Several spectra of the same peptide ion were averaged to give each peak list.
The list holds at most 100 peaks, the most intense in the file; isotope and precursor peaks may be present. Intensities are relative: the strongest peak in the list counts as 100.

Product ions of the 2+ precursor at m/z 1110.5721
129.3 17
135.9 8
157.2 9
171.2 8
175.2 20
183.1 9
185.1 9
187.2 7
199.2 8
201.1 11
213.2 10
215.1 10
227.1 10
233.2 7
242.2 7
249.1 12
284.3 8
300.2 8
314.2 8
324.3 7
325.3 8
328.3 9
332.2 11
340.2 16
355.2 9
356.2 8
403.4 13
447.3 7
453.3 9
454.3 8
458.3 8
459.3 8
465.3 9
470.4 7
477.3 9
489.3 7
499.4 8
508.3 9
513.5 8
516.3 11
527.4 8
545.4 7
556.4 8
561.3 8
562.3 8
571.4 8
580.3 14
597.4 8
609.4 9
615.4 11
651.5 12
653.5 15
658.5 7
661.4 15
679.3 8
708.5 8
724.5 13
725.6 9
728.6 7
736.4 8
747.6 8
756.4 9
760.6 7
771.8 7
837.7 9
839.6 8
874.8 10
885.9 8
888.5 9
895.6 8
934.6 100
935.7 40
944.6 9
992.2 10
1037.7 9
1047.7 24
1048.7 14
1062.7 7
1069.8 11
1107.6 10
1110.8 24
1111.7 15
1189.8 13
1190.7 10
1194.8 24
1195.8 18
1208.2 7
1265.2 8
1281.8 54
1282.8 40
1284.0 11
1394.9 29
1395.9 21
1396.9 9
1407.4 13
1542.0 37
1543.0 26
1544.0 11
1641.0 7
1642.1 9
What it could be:
* M(ox)TTDDVFLSFLPLAHILDR: almost certain, 99%
Modified residues: oxidation on M1
Share of listed intensity explained: 51%
Bonds covered: 15 of 18
What each peak is: y_1 at 175.2, y_3 at 403.4, y_4 at 516.3, y_5 at 653.5, y_6 at 724.5, y_7 at 837.7, y_8 at 934.6, y_9 at 1047.7, y_10 at 1194.8, y_11 at 1281.8, y_12 at 1394.9, y_13 at 1542.0, y_13 2+ at 771.8, y_14 at 1641.0, b_2 at 249.1, b_4 at 465.3, b_5 at 580.3, b_6 at 679.3, y_1-H2O at 157.2, y_4-NH3 at 499.4, b_3-H2O at 332.2, b_4-H2O at 447.3, b_5-H2O at 562.3, b_6-H2O at 661.4, a_6 at 651.5, y_8 isotope at 935.7, y_9 isotope at 1048.7, y_10 isotope at 1195.8, y_11 isotope at 1282.8, y_12 isotope at 1395.9, y_13 isotope at 1543.0, y_14 isotope at 1642.1

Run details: Taxon: Zea mays. Fragmentation method: HCD. Fragments were measured at unit resolution, so match them within 0.5 m/z.